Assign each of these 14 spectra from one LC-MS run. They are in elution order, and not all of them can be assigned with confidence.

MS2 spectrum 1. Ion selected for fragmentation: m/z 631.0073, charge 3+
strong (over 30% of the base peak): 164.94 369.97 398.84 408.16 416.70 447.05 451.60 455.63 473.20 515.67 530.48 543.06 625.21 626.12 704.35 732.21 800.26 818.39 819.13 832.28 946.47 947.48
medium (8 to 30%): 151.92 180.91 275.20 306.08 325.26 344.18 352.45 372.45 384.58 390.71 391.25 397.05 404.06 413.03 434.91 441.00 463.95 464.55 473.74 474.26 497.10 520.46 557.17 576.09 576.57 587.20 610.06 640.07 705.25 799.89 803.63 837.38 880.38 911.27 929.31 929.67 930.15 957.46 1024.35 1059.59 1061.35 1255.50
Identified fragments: {"y(2)": 275.20, "y(6)": 704.35, "y(7)": 818.39, "y(8)": 946.47, "y(9)": 1059.59, "y(9)^2": 530.48, "b(3)": 404.06, "b(7)": 832.28, "b(7)^2": 416.70, "b(8)^2 or y(12)^3": 473.20, "b(5) or y(15)-18^3": 576.09, "precursor-18^3": 625.21, "y(6) M+1": 705.25}
Sequence: M[Oxidation]QKATQQLQNTSQLKK
Confidence: 0.90
Cleavages seen: 6 of 15; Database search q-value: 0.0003; Organism: Cupriavidus necator

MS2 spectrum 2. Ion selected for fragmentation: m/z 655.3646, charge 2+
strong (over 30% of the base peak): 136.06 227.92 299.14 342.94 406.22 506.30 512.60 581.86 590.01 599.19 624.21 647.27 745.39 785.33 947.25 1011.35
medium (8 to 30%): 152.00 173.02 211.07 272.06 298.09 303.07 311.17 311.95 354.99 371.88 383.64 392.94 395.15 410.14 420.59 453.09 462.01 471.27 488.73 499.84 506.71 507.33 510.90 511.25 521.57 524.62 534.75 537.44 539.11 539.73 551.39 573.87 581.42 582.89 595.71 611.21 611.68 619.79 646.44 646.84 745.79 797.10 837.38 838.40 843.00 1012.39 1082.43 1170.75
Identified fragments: {"y(2)": 272.06, "y(10)": 1011.35, "y(10)^2": 506.30, "y(11)": 1082.43, "y(12)^2": 599.19, "b(2)": 227.92, "b(3)": 299.14, "b(2)-17": 211.07, "precursor-18^2": 646.44, "precursor-17^2": 647.27, "y(10) M+1": 1012.39}
Sequence: LNAAVQAALADPR
Confidence: 0.80
Alternatives: another sequence or form - 0.20

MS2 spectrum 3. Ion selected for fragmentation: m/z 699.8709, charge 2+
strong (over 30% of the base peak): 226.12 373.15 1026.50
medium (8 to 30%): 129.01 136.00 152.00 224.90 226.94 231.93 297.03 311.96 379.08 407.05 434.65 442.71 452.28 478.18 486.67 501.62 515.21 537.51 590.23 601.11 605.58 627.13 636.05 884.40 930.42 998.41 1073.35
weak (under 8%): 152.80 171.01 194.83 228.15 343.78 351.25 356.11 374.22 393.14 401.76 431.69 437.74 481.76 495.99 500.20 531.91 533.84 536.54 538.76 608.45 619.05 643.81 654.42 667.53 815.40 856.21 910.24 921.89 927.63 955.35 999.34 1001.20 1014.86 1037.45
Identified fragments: {"y(3)": 373.15, "y(5)": 515.21, "y(9)": 815.40, "y(10)": 930.42, "b(9)": 884.40, "b(9)^2": 442.71, "b(10)": 955.35, "b(10)^2": 478.18, "b(11)": 1026.50, "b(4)-17": 452.28, "b(6)-17": 654.42, "y(3) M+1": 374.22}
Sequence: NVRVDSAAAAAPKE
Confidence: 0.90
Cleavages seen: 5 of 13; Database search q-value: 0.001; Organism: Cupriavidus necator

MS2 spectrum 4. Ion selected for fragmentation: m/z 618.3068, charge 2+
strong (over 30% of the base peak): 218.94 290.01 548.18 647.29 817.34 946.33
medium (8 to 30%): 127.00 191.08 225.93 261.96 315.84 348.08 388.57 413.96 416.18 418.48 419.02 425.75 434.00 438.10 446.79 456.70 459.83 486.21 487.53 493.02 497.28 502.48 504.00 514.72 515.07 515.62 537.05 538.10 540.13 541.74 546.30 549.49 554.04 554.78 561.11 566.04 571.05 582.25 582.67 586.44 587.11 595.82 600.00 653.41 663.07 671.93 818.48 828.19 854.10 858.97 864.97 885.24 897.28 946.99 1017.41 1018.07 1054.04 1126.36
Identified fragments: {"y(6)": 548.18, "y(7)": 647.29, "y(9)": 817.34, "y(10)": 946.33, "y(11)": 1017.41, "b(2)": 218.94, "b(3)": 290.01, "b(4)": 419.02, "a(2)": 191.08, "a(3)": 261.96, "y(9) M+1": 818.48}
Sequence: M[Oxidation]AAEGLVTGASGR
Confidence: 0.99
Cleavages seen: 5 of 12; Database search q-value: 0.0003; Organism: Cupriavidus necator

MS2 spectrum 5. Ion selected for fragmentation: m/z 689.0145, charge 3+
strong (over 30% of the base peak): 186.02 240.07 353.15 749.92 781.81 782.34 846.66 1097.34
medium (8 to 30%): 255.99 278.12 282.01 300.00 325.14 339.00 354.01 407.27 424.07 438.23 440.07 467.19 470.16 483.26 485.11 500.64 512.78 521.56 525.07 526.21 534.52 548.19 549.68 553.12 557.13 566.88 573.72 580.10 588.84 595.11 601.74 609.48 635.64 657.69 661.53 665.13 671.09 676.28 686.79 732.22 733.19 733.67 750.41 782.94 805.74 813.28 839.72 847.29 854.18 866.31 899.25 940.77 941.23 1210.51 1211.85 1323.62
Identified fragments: {"y(3)": 424.07, "y(4)": 525.07, "y(6)": 750.41, "y(9)": 1097.34, "y(9)^2": 549.68, "y(10)": 1210.51, "y(11)": 1323.62, "y(13)^2": 733.67, "y(14)^2": 782.34, "y(15)^2": 846.66, "y(17)^2": 940.77, "b(2)": 186.02, "b(7)": 671.09, "y(6)-18": 732.22, "b(3)-17": 255.99, "b(5)-18 or b(10)^2": 485.11}
Sequence: ANSTEPAAILAEM[Oxidation]PKTNYK
Confidence: 0.99
Cleavages seen: 11 of 18; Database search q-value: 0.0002; Organism: Cupriavidus necator

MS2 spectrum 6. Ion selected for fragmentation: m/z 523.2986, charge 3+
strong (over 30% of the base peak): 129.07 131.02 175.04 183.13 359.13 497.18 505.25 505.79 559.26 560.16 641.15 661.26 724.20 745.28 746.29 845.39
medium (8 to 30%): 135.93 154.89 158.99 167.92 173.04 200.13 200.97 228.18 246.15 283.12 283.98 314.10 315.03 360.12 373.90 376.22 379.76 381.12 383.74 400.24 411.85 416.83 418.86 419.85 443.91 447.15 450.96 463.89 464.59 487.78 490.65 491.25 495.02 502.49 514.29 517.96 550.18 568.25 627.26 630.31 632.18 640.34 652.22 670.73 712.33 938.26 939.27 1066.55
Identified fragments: {"y(1)": 175.04, "y(2)": 246.15, "y(3)": 359.13, "y(5)": 559.26, "y(6)": 630.31, "y(7)": 745.28, "y(13)^2": 670.73, "b(2)": 228.18, "b(7)": 724.20, "b(10)^2": 505.25, "a(2)": 200.13, "y(3) M+1": 360.12, "y(7) M+1": 746.29}
Sequence: KVPIGNDVDASIIAR
Confidence: 0.99
Cleavages seen: 8 of 14; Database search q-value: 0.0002; Organism: Cupriavidus necator

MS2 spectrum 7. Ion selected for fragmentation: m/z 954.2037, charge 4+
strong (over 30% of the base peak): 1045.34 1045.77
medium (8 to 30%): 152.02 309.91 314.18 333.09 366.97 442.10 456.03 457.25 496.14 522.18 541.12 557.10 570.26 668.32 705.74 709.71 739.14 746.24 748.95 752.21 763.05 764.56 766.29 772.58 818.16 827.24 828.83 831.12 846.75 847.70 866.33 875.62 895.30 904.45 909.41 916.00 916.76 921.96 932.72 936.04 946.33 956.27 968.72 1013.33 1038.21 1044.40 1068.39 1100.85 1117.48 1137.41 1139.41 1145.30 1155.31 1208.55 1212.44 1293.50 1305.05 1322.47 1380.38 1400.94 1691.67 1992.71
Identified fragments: {"y(11)": 1322.47, "y(15)^2": 875.62, "y(16)^2": 932.72, "y(17)": 1992.71, "y(18)^2": 1045.34, "y(20)^2": 1145.30, "y(26)^2": 1400.94, "b(13)": 956.27, "b(14)": 1013.33, "b(16)": 1155.31, "b(17)": 1212.44, "b(10)-18": 739.14, "b(16)-18": 1137.41}
Sequence: AGEGATAGAAAGAGAAGGQQAQPQDDNVVDAEFKEVNDKK
Confidence: 0.90
Cleavages seen: 10 of 39; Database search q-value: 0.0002; Organism: Cupriavidus necator

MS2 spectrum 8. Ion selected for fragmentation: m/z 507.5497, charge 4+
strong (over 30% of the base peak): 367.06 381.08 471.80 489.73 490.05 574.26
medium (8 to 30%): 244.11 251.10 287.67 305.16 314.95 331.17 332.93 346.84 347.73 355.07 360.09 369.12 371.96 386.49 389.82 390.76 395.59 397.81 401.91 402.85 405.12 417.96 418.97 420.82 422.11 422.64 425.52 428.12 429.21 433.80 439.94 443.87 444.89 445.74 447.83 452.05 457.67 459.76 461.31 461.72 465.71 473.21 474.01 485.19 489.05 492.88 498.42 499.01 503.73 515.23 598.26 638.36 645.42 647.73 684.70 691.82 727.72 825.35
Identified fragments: {"y(2)": 244.11, "y(4)": 473.21, "y(5)": 574.26, "b(9)^3": 367.06, "b(12)^2": 691.82, "b(3)-18": 381.08}
Sequence: ERLDKFGRPLLGATTKPK
Confidence: 0.90
Cleavages seen: 5 of 17; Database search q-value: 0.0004

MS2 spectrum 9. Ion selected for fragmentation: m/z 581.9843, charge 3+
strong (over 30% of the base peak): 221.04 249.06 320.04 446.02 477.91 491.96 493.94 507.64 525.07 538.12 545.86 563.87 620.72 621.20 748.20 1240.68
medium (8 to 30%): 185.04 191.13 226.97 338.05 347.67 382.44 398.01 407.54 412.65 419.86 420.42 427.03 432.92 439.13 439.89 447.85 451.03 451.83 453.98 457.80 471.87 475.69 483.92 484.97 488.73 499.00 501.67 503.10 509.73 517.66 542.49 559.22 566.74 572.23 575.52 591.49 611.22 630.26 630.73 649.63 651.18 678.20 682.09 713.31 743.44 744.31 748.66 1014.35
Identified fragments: {"y(5)": 559.22, "y(6)": 630.26, "y(7)": 743.44, "y(8)^2": 407.54, "y(10)^2": 507.64, "y(11)^2": 572.23, "y(12)": 1240.68, "y(12)^2": 621.20, "y(14)^3": 475.69, "y(15)^2": 748.20, "b(2)": 249.06, "b(3)": 320.04, "b(10)^2": 501.67, "a(2)": 221.04, "y(14)^2 or b(7)-17": 713.31}
Sequence: TFAALPEAEALAAANKR
Confidence: 0.99
Cleavages seen: 9 of 16; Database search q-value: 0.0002; Organism: Cupriavidus necator

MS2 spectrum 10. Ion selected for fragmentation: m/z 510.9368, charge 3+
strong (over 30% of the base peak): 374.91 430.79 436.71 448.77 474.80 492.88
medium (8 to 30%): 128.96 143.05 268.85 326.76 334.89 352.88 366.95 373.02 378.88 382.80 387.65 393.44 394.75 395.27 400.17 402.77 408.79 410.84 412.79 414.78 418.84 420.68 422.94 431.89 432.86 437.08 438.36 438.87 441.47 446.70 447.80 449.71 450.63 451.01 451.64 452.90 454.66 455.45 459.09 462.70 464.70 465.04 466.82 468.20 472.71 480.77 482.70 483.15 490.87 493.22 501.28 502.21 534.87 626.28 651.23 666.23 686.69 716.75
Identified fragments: {"y(5)": 666.23}
Sequence: TGANFFKVYDQLK
Confidence: 0.90
Cleavages seen: 1 of 12; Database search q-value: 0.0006; Organism: Cupriavidus necator

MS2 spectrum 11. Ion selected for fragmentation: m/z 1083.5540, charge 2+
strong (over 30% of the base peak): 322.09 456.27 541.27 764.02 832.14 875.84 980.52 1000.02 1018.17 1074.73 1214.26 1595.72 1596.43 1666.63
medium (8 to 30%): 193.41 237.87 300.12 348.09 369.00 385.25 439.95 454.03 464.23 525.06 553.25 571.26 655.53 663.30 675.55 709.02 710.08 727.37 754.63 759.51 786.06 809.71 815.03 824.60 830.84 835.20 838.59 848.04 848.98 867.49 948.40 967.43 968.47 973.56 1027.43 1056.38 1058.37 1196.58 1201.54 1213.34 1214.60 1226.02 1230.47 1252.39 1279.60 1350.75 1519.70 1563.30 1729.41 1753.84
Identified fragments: {"y(3)": 385.25, "y(4)": 456.27, "y(15)": 1595.72, "y(16)": 1666.63, "y(17)": 1753.84, "b(3)": 300.12, "y(11)-17": 1196.58, "b(6)-18 or y(5)-18": 553.25, "b(6) or y(5)": 571.26, "precursor-18^2": 1074.73}
Sequence: AEVLSAPVDAQLDNATDAPIR
Confidence: 0.90
Cleavages seen: 6 of 20; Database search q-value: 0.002; Organism: Cupriavidus necator

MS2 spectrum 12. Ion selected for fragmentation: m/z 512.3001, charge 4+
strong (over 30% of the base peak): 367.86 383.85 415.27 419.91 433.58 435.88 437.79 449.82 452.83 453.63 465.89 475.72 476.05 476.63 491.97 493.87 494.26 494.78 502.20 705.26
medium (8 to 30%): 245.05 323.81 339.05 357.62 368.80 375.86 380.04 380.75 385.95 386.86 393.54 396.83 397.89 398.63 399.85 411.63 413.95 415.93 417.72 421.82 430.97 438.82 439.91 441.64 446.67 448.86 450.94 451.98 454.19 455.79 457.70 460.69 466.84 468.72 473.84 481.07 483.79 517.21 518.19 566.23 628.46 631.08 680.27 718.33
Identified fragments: {"y(8)^2": 502.20, "y(9)^2": 566.23, "b(4)": 517.21, "y(11)^3 or y(7)^2": 453.63}
Sequence: M[Oxidation]KQITAIIKPFKLDEVR
Confidence: 0.95
Cleavages seen: 3 of 16; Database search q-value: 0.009; Organism: Cupriavidus necator

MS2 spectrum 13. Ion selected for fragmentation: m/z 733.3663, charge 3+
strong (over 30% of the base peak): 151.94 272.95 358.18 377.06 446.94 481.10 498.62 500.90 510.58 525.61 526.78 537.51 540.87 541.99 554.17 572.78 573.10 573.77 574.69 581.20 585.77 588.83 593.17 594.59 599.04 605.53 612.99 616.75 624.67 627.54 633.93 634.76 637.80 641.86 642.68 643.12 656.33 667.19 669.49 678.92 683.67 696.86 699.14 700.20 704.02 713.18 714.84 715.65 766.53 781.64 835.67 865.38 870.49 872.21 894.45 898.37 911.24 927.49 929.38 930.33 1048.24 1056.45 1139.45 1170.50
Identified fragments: {"y(5)": 599.04, "y(6)": 700.20, "y(8)": 872.21, "y(9)": 929.38, "y(14)^2": 766.53, "b(4)": 272.95, "b(7)": 554.17, "b(8)": 667.19, "b(10)": 894.45, "b(12)": 1170.50, "b(12)^2": 585.77, "y(9) M+1": 930.33}
Sequence: AGGSPAILQVFEVGTATM[Oxidation]M[Oxidation]SAK
Confidence: 0.90
Cleavages seen: 9 of 21; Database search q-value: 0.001; Organism: Cupriavidus necator

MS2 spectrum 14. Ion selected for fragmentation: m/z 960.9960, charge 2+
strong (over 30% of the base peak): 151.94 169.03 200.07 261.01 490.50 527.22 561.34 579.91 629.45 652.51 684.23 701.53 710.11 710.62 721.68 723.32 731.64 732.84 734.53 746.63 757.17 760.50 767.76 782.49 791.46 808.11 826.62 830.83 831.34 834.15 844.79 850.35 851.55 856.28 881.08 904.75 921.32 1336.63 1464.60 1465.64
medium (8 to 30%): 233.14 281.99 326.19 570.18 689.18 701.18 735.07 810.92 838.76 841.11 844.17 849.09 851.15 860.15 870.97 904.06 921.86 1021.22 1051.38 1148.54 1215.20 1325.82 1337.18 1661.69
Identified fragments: {"y(5)": 561.34, "y(8)": 850.35, "y(9)": 921.32, "y(11)": 1148.54, "y(13)": 1336.63, "y(14)": 1464.60, "y(14)^2": 732.84, "y(15)^2": 782.49, "y(16)^2": 831.34, "b(2)": 261.01, "a(2)": 233.14}
Sequence: M[Oxidation]LPVQTSNLAAAFTDAVR
Confidence: 0.90
Cleavages seen: 8 of 17; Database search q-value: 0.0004; Organism: Cupriavidus necator

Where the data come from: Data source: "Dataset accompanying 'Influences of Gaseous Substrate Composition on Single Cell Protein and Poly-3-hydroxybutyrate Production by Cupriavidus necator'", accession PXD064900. The material is from Cupriavidus necator H16. Conditions of this sample: strain: H16 (ATCC 17699); material: cell pellet; medium: defined minimal medium DSM 55 modified. For digestion, trypsin was used. Tandem mass spectra were obtained on Orbitrap Fusion Lumos. Fragments were measured at unit resolution, so match them within 0.5 m/z.